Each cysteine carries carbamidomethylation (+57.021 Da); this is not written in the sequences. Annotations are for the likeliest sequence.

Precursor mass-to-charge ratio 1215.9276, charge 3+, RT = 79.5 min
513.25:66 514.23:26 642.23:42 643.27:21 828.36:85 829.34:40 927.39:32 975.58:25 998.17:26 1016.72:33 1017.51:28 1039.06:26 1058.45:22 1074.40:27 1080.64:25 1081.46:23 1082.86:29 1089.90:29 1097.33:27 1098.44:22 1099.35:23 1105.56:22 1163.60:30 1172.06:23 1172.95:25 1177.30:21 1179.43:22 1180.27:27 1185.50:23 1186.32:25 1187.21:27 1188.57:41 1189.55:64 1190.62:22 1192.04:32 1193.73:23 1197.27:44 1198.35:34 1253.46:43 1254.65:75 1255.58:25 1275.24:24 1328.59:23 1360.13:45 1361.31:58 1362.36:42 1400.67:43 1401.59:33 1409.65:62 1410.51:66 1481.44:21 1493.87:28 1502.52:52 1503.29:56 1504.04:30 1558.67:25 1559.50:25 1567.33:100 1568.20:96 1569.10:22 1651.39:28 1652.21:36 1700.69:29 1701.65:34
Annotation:
* 513.25 = y5
* 642.23 = y6 +E
* 828.36 = y7 +W
* 927.39 = y8 +V
* 1188.57 = y10 +NF
* 975.58 = y18++
* 1082.86 = y20++ +NT
* 1197.27 = y22++ +DI
* 1275.24 = y24++ +GV
* 1097.33 = b11
* 1253.46 = b13 +GV
* 998.17 = b21++
* 1099.35 = b23++ +DS
* 1172.95 = b24++ +F
* 1360.13 = b27++ +NNF
* 1409.65 = b28++ +V
* 1502.52 = b29++ +W
* 1567.33 = b30++ +E
* 1651.39 = b32++ +PA
* 1700.69 = b33++ +V
* 1089.90 = b23-H2O++
* 1163.60 = b24-H2O++
* 1400.67 = b28-H2O++
* 1558.67 = b30-NH3++ or b30-H2O++
* 514.23 = y5 isotope
* 643.27 = y6 isotope
* 829.34 = y7 isotope
* 1098.44 = b11 isotope
Assignment: HALPSGEGANYGVDINTGGIADSFNNFVWEPAVVK (90%)
Molecular formula: C164H241N43O52 | Calculated monoisotopic mass: 3644.7536 Da | Precursor mass error: +2.0 ppm | Explained intensity: 47% | Backbone bonds with an ion: 14 of 34

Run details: For digestion, trypsin was used. The method of fragmentation was CID. MS2 resolution: low (0.5 m/z tolerance).